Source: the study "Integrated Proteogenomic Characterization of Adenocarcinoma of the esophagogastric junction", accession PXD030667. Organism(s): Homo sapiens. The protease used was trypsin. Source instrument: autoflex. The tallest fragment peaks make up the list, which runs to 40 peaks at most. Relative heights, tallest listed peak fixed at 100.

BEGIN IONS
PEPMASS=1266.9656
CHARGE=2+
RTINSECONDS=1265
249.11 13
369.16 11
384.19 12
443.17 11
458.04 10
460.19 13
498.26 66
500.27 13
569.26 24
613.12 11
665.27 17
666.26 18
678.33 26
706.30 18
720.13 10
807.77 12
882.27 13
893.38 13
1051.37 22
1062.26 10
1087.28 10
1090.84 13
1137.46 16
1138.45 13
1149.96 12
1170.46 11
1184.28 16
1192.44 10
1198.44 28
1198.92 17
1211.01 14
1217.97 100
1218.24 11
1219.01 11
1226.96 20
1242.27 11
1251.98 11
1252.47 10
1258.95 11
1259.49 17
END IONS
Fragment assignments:
  498.26 y4
  665.27 y5
  1051.37 y17^2+
  1198.44 y19^2+
  569.26 b4
  384.19 y3-NH3
  1217.97 precursor-H3PO4^2+
First choice: HFFHHADEDDEEEDDS[Phospho]PPER
Confidence: strong
Monoisotopic mass: 2531.9139 Da; Precursor mass error: +1.1 ppm; Explained intensity: 38%; Bond coverage: 5 of 19; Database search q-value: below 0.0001; Protein: Inositol hexakisphosphate and diphosphoinositol-pentakisphosphate kinase 2 (PPIP5K2, O43314); Position in protein: 23-42; Stretches of unproven order: H5-D15, P17-R20